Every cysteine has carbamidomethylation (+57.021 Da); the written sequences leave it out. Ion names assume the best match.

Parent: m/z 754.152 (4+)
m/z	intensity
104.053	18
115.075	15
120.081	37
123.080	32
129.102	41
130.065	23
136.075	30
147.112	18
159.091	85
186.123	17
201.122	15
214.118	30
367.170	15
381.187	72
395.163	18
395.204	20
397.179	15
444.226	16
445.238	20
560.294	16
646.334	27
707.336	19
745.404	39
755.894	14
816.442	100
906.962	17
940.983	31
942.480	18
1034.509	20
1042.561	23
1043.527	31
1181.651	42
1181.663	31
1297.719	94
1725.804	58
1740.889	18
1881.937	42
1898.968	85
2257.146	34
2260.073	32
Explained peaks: imm(F) at 120.081; y1-H2O at 129.102; y2-NH3++ at 130.065; y1 at 147.112; imm(W) at 159.091; y5 at 646.334; y6 at 745.404; y7 at 816.442; b19-H2O++ at 940.983; b20-NH3++ at 1034.509; b17 at 1740.889; b19-NH3 at 1881.937; b19 at 1898.968
Putative peptide: KAVVVTGFGPFGEHTVNASWIAVQELEK (tentative, 60%)
Observed mass: 3012.579 Da

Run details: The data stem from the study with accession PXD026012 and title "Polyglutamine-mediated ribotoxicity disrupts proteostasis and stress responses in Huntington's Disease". The study covers Homo sapiens and Mus musculus. Enzyme used for proteolysis: trypsin. These are deconvoluted peaks, so an ion of higher charge, the precursor included, can appear at its 1+ m/z.